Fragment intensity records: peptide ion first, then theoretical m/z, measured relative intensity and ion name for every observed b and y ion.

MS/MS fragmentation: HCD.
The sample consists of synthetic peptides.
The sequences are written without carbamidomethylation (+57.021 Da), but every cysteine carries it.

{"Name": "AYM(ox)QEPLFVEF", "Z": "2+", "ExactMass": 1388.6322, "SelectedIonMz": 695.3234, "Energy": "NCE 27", "ions": {"166.086": [100, "y1+"], "996.450": [65, "b8+"], "849.381": [40, "b7+"], "639.244": [35, "b5+"], "1095.518": [26, "b9+"], "751.403": [26, "y6+"], "295.129": [23, "y2+"], "1224.561": [20, "b10+"], "394.197": [12, "y3+"], "510.202": [9, "b4+"], "235.108": [8, "b2+"]}}

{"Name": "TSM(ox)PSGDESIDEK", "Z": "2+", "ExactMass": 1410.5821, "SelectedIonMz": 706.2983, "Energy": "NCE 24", "ions": {"1076.474": [100, "y10+"], "612.258": [58, "y11++"], "336.122": [18, "b3+"], "538.741": [8, "y10++"], "892.389": [6, "y8+"], "391.182": [5, "y3+"], "276.155": [5, "y2+"], "979.421": [4, "y9+"], "655.774": [4, "y12++"], "720.341": [3, "y6+"], "591.298": [3, "y5+"], "189.087": [3, "b2+"], "1223.510": [2, "y11+"], "1136.441": [2, "b11+"], "835.368": [2, "y7+"], "520.207": [2, "b5+"], "147.113": [1, "y1+"], "504.266": [1, "y4+"], "692.256": [1, "b7+"], "1021.414": [1, "b10+"], "821.298": [1, "b8+"], "433.175": [1, "b4+"], "577.229": [1, "b6+"], "1265.484": [1, "b12+"], "908.330": [1, "b9+"], "1310.542": [1, "y12+"]}}

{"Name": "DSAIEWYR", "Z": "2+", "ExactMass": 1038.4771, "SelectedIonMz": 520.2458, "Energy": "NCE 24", "ions": {"653.304": [100, "y4+"], "766.388": [50, "y5+"], "837.425": [32, "y6+"], "524.262": [30, "y3+"], "274.103": [28, "b3+"], "203.066": [16, "b2+"], "387.187": [13, "b4+"], "383.698": [7, "y5++"], "338.182": [7, "y2+"], "419.216": [5, "y6++"], "516.230": [4, "b5+"], "175.119": [4, "y1+"], "462.732": [2, "y7++"], "702.309": [1, "b6+"], "327.156": [1, "y4++"]}}

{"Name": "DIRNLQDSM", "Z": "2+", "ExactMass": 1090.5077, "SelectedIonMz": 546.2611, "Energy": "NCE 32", "ions": {"855.432": [100, "b7+"], "740.405": [90, "b6+"], "150.058": [80, "y1+"], "237.090": [51, "y2+"], "612.346": [48, "b5+"], "942.464": [32, "b8+"], "499.262": [28, "b4+"], "863.404": [17, "y7+"], "385.219": [12, "b3+"], "229.118": [9, "b2+"], "306.677": [6, "b5++"], "428.220": [5, "b7++"], "352.117": [4, "y3+"], "370.706": [4, "b6++"], "480.176": [2, "y4+"], "471.736": [2, "b8++"]}}

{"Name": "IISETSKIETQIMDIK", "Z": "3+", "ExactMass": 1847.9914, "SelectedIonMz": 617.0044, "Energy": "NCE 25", "ions": {"811.919": [100, "y14++"], "227.175": [11, "b2+"], "868.461": [11, "y15++"], "703.882": [6, "y12++"], "260.197": [5, "y2+"], "977.497": [3, "y8+"], "768.403": [3, "y13++"], "147.113": [3, "y1+"], "1090.581": [1, "y9+"], "653.358": [1, "y11++"], "759.425": [1, "b7+"], "506.264": [1, "y4+"]}}

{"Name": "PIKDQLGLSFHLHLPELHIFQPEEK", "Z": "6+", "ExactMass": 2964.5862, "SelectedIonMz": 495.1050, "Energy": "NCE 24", "ions": {"502.251": [100, "y4+"], "496.277": [84, "b13+++"], "251.629": [51, "y4++"], "683.854": [45, "y11++"], "456.238": [36, "y11+++"], "276.155": [28, "y2+"], "692.718": [27, "b18+++"], "647.031": [23, "b17+++"], "743.912": [20, "b13++"], "609.337": [20, "b16+++"], "533.972": [17, "b14+++"], "618.840": [10, "b11++"], "777.378": [10, "y6+"], "730.413": [9, "b19+++"], "405.198": [8, "y3+"], "147.113": [8, "y1+"], "348.208": [7, "b6++"], "630.309": [7, "y5+"], "779.435": [6, "b20+++"], "800.454": [6, "b14++"], "913.502": [5, "b16++"], "701.034": [5, "y17+++"], "623.000": [5, "y15+++"], "412.896": [5, "b11+++"], "570.806": [4, "y9++"], "757.736": [4, "y19+++"], "635.327": [4, "y10++"], "865.467": [4, "y14++"], "476.777": [4, "b9++"], "890.462": [4, "y7+"], "433.261": [3, "b8++"], "970.044": [3, "b17++"], "211.144": [3, "b2+"], "376.719": [3, "b7++"], "227.637": [2, "b4++"], "389.193": [2, "y6++"]}}

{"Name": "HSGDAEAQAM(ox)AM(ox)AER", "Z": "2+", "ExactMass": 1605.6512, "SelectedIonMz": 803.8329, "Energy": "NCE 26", "ions": {"225.098": [100, "b2+"], "397.147": [43, "b4+"], "796.322": [40, "b8+"], "597.226": [38, "b6+"], "1382.568": [38, "y13+"], "1010.439": [29, "y9+"], "811.344": [27, "y7+"], "468.184": [23, "b5+"], "668.263": [22, "b7+"], "1210.519": [22, "y11+"], "735.303": [20, "y14++"], "1469.599": [19, "y14+"], "939.402": [19, "y8+"], "175.119": [18, "y1+"], "1139.482": [13, "y10+"], "867.359": [12, "b9+"], "593.271": [9, "y5+"], "375.199": [8, "y3+"], "1432.547": [7, "b14+"], "1325.546": [6, "y12+"], "282.120": [6, "b3+"], "1014.395": [5, "b10+"], "522.234": [5, "y4+"], "1232.467": [4, "b12+"], "304.162": [4, "y2+"], "1085.432": [3, "b11+"]}}

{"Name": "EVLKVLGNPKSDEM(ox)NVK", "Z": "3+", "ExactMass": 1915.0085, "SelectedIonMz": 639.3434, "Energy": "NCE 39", "ions": {"229.118": [100, "b2+"], "147.113": [56, "y1+"], "838.361": [51, "y7+"], "246.181": [28, "y2+"], "532.258": [27, "y9++"], "569.366": [23, "b5+"], "360.224": [22, "y3+"], "1063.509": [17, "y9+"], "674.332": [15, "y12++"], "636.302": [15, "y5+"], "342.202": [13, "b3+"], "723.867": [12, "y13++"], "507.260": [11, "y4+"], "751.329": [10, "y6+"], "966.456": [9, "y8+"], "483.732": [8, "y8++"], "470.297": [8, "b4+"], "682.450": [7, "b6+"], "787.914": [6, "y14++"], "739.471": [6, "b7+"], "617.790": [6, "y11++"], "1234.573": [5, "y11+"], "705.385": [5, "b13++"], "844.456": [4, "y15++"], "589.280": [3, "y10++"], "640.864": [3, "b12++"], "1347.657": [2, "y12+"], "285.186": [2, "b5++"]}}

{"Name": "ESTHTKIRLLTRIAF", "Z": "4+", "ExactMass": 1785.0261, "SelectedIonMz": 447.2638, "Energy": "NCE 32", "ions": {"166.086": [100, "y1+"], "666.430": [65, "y11++"], "490.309": [52, "y12+++"], "551.858": [50, "y9++"], "553.002": [42, "y14+++"], "523.991": [25, "y13+++"], "615.906": [25, "y10++"], "607.356": [19, "y5+"], "734.959": [16, "y12++"], "237.123": [13, "y2+"], "444.622": [9, "y11+++"], "506.309": [9, "y4+"], "495.316": [8, "y8++"], "797.415": [5, "b7+"]}}

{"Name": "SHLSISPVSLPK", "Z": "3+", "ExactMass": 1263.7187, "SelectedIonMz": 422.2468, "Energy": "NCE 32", "ions": {"244.166": [100, "y2+"], "225.098": [54, "b2+"], "338.182": [39, "b3+"], "444.282": [37, "y4+"], "425.214": [36, "b4+"], "147.113": [34, "y1+"], "640.403": [33, "y6+"], "320.705": [27, "y6++"], "543.350": [22, "y5+"], "625.330": [19, "b6+"], "538.298": [9, "b5+"], "313.169": [6, "b6++"], "357.250": [5, "y3+"], "364.221": [3, "y7++"], "361.695": [3, "b7++"], "272.179": [3, "y5++"], "727.435": [2, "y7+"]}}

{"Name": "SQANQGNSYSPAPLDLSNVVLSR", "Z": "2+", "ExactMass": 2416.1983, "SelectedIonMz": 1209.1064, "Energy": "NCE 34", "ions": {"1380.785": [100, "y13+"], "1212.695": [74, "y11+"], "887.531": [62, "y8+"], "1467.817": [57, "y14+"], "375.235": [32, "y3+"], "474.303": [30, "y4+"], "216.098": [30, "b2+"], "262.151": [28, "y2+"], "774.447": [22, "y7+"], "1002.558": [20, "y9+"], "175.119": [18, "y1+"], "287.135": [15, "b3+"], "529.237": [14, "b5+"], "1630.880": [14, "y15+"], "1717.912": [13, "y16+"], "401.178": [12, "b4+"], "687.415": [12, "y6+"], "1283.732": [10, "y12+"], "573.372": [8, "y5+"], "1888.976": [8, "y18+"], "787.333": [6, "b8+"], "606.851": [4, "y11++"], "586.258": [3, "b6+"], "1831.955": [3, "y17+"], "1037.428": [3, "b10+"], "1115.642": [2, "y10+"]}}

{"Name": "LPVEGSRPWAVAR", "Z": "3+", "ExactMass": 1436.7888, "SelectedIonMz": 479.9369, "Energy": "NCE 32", "ions": {"564.799": [100, "y10++"], "614.333": [90, "y11++"], "662.860": [48, "y12++"], "500.278": [33, "y9++"], "699.394": [7, "y6+"], "211.144": [6, "b2+"], "175.119": [6, "y1+"], "471.767": [2, "y8++"], "547.293": [2, "b10++"], "416.262": [1, "y4+"], "596.827": [1, "b11++"], "350.200": [1, "y6++"], "246.156": [1, "y2+"], "310.213": [1, "b3+"], "345.224": [1, "y3+"], "1093.579": [1, "b10+"], "942.527": [1, "y8+"], "439.255": [1, "b4+"], "602.341": [1, "y5+"], "370.208": [1, "b7++"], "428.251": [1, "y7++"]}}

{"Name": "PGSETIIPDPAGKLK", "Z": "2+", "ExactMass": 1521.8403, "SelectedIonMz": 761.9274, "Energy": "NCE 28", "ions": {"825.483": [100, "y8+"], "613.403": [73, "y6+"], "938.567": [41, "y9+"], "698.372": [39, "b7+"], "585.288": [36, "b6+"], "371.156": [28, "b4+"], "472.204": [17, "b5+"], "1051.651": [15, "y10+"], "910.452": [13, "b9+"], "1152.699": [12, "y11+"], "242.114": [9, "b3+"], "155.081": [5, "b2+"], "260.197": [5, "y2+"], "688.875": [4, "b14++"], "445.313": [4, "y4+"], "713.401": [3, "y14++"], "147.113": [3, "y1+"], "728.430": [3, "y7+"], "1281.741": [3, "y12+"], "1425.795": [3, "y14+"], "684.890": [3, "y13++"], "1368.773": [2, "y13+"], "388.292": [2, "y3+"], "795.425": [2, "b8+"], "1078.542": [1, "b11+"], "1135.563": [1, "b12+"], "632.333": [1, "b13++"], "641.374": [1, "y12++"]}}